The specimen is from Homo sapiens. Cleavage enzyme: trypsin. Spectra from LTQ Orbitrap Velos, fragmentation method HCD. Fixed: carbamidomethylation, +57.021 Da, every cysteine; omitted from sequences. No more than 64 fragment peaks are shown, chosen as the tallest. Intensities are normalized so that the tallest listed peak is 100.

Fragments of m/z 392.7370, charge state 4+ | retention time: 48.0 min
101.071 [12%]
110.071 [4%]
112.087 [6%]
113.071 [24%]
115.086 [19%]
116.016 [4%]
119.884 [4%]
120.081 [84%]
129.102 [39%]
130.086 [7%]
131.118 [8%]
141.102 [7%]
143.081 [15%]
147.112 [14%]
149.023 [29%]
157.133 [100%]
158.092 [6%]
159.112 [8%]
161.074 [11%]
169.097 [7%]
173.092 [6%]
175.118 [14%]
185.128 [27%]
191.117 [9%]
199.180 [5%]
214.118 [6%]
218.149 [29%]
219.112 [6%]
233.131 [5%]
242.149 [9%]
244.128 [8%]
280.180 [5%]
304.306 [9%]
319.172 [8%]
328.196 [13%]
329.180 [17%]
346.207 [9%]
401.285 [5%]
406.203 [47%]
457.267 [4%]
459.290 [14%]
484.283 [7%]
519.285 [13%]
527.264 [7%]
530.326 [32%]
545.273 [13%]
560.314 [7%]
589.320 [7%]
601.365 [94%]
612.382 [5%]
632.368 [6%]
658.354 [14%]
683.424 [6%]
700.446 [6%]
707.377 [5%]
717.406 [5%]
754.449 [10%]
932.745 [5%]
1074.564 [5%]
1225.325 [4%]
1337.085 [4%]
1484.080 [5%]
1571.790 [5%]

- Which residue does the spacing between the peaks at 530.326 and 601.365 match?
  The gap is 71.039, which matches alanine (A), residue mass 71.037.

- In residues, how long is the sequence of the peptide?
  The peptide has 16 residues.

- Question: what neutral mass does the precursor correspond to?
  Neutral mass: 1566.919 Da; formula: (m/z − 1.00728) × 4.

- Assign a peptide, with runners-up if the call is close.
  * LRVDKAAAAAAALQAK	high

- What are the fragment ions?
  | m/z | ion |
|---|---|
| 101.07 | imm(Q) |
| 112.09 | imm(R-NH3) |
| 129.10 | y1-H2O |
| 130.09 | y1-NH3 |
| 147.11 | y1 |
| 214.12 | internal-AAA |
| 218.15 | y2 |
| 328.20 | y7-NH3 2+ |
| 329.18 | y3-NH3 |
| 346.21 | y3 |
| 459.29 | y4 |
| 484.28 | b4 |
| 530.33 | y5 |
| 601.37 | y6 |
| 612.38 | b5 |
| 683.42 | b6 |
| 754.45 | b7 |
Likely interfering peptide: GMDKILLSSGR (3+), giving y1 175.12, y3 319.17, y4 406.20, y5 519.29, b5 545.27, y6 632.37, b6 658.35